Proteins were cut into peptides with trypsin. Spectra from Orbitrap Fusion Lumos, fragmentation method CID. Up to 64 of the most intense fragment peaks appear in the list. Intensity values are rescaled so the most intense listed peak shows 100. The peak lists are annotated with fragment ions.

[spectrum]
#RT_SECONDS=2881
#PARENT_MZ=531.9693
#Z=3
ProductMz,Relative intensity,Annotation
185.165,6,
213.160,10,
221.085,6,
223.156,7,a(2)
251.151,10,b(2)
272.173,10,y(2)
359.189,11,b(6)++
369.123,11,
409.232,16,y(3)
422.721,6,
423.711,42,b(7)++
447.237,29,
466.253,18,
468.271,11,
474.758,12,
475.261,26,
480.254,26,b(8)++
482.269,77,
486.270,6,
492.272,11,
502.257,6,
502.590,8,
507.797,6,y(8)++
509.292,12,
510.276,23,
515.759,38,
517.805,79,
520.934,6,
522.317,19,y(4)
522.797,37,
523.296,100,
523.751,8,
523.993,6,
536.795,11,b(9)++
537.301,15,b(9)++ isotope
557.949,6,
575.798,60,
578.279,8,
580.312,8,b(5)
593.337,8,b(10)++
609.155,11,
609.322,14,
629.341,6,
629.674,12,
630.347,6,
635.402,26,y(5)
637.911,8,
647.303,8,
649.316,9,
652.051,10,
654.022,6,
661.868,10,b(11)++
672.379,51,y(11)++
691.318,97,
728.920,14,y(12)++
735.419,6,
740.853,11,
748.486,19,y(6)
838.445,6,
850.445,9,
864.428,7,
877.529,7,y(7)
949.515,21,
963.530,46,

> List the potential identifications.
{"HISLEHEILLHPR": "firm"}

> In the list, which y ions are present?
y2, y3, y4, y5, y6, y7, y8, y11 and y12.

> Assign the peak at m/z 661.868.
m/z 661.868, ion b(11)++, the first 11 residues (HISLEHEILLH), charge 2+.